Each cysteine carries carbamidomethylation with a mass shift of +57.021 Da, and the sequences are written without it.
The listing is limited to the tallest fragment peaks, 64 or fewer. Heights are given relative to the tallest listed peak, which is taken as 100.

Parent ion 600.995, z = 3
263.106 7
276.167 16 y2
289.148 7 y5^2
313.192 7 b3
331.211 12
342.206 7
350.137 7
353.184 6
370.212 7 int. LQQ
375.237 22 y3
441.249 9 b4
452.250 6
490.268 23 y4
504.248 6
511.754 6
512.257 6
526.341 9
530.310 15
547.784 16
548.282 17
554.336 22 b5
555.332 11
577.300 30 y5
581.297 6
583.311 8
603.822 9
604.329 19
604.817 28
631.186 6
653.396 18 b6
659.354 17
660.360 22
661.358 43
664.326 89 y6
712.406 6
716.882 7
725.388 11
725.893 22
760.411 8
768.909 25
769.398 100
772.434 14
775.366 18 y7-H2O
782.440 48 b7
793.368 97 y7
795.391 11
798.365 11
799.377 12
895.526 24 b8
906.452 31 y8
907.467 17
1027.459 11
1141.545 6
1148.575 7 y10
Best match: ALQQIVEILESSDVTR (confidence 99%)
Share of listed intensity explained: 47%
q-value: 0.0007
From protein: Biotin carboxyl carrier protein of acetyl-CoA carboxylase (accB, Q1D0B8)
Position in protein: 35-50
Species: Myxococcus xanthus
Measured neutral mass: 1799.963 Da
Cleavage: one end was not made by the enzyme

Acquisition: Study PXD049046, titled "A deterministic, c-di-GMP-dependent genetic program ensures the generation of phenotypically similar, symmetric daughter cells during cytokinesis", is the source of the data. Species: Myxococcus xanthus. Sample details: material: cells; treatment: biotin 100 µM and cephalexin 35 µg/ml; time: 4 h; medium: 1% CTT liquid medium; extract: streptavidin enrichment of biotinylated proteins, on-bead tryptic digest. Proteins were digested with trypsin. Acquisition: HCD on Orbitrap Exploris 480.